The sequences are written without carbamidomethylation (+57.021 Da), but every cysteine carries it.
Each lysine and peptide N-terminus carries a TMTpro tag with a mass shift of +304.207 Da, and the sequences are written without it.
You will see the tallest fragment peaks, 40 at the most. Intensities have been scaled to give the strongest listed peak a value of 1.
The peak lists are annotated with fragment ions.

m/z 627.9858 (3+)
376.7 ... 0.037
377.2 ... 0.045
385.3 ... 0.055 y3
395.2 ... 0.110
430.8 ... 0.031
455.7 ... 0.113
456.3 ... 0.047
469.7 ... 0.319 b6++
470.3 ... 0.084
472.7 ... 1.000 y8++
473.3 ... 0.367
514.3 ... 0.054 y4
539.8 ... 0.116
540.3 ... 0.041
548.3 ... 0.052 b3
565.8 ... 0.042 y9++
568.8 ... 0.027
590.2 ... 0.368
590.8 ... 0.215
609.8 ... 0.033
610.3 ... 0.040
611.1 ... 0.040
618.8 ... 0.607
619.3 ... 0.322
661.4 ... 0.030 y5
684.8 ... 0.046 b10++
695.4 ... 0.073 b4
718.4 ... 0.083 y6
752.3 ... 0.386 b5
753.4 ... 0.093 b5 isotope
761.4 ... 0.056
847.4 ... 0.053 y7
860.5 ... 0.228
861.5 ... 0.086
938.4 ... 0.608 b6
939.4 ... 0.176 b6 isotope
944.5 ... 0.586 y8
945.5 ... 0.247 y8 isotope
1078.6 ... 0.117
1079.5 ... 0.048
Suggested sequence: GGEFGWPEGFEPLR (99%)
Modified residues: only the fixed ones
Calculated monoisotopic mass: 1880.9382 Da
Precursor mass error: -1.4 ppm
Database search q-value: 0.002
Source protein: Ribosomal RNA small subunit methyltransferase D (KY5_5748, A0A291QGX7)
Species: Streptomyces formicae

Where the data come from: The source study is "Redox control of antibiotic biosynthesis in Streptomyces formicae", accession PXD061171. The biological source of the sample is Streptomyces formicae. Conditions of this sample: material: whole-cell biomass; medium: SFM agar; time: 5 days growth. Digest: trypsin. The peptide ions were fragmented by CID; the mass spectrometer was Orbitrap Eclipse. MS2 resolution: low (0.5 m/z tolerance).